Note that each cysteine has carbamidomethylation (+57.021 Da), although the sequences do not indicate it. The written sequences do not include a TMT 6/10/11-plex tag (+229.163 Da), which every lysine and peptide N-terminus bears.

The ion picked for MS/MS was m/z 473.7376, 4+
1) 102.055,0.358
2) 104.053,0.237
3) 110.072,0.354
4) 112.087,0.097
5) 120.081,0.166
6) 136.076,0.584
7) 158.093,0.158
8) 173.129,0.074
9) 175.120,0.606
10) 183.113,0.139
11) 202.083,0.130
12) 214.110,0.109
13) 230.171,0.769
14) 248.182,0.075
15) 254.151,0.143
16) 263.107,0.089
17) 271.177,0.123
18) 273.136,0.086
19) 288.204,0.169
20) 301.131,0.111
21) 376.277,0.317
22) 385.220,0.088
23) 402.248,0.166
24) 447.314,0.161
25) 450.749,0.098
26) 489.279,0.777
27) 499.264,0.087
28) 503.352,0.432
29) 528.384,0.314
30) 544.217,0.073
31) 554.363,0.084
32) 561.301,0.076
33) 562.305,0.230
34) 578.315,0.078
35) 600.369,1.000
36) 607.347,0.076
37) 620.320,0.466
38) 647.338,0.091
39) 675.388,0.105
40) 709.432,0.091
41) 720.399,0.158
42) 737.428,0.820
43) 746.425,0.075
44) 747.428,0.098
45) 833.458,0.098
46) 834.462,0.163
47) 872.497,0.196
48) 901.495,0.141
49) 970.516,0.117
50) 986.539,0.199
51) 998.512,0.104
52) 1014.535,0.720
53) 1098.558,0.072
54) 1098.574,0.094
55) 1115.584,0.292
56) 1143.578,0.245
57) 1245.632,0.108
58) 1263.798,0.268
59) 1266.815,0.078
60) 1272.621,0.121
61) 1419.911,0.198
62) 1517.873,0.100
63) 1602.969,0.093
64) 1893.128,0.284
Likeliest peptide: VRN[Deamidated]HYNEEMSNLR
Match confidence: 0.95
Precursor mass error: +0.2 ppm
Explained intensity: 64%
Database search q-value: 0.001
From protein: Desmoplakin (DSP, P15924)
Protein positions: 1195-1207
Taxon: Homo sapiens
Measured neutral mass: 1890.921 Da
Stretches of unproven order: V1-N3
Peak assignments: imm E 102.055 | imm M 104.053 | imm H 110.072 | imm R-NH3 112.087 | imm Y 136.076 | y1-NH3+ 158.093 | y1+ 175.120 | internal SN 202.083 | intact tag 230.171 | y2-NH3+ 271.177 | internal HY-CO 273.136 | y2+ 288.204 | internal HY 301.131 | y3-NH3+ 385.220 | y3+ 402.248 | b5++ 450.749 | y4+ 489.279 | internal HYNE 544.217 | b3+ 600.369 | y5+ 620.320 | a4+ 709.432 | b4-NH3+ 720.399 | b4+ 737.428 | a6+ 986.539 | b6+ 1014.535 | a7+ 1115.584 | b7+ 1143.578 | b8+ 1272.621

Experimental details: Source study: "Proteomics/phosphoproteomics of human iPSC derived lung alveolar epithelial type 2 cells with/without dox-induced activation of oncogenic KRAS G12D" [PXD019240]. Taxonomy: Homo sapiens. Sample conditions: strain: iPSC line with NKX2-1 GFP and SFTPC tdTomato reporters; material: iPSC-derived alveolar epithelial type 2 cells; genotype: doxycycline-inducible KRAS G12D in AAVS1; extract: whole proteome; tmt mix: doxycycline vs vehicle. Proteins were cut into peptides with trypsin. MS instrument: Q Exactive HF-X. Fragments with a clear isotope pattern were recalculated as singly charged ions.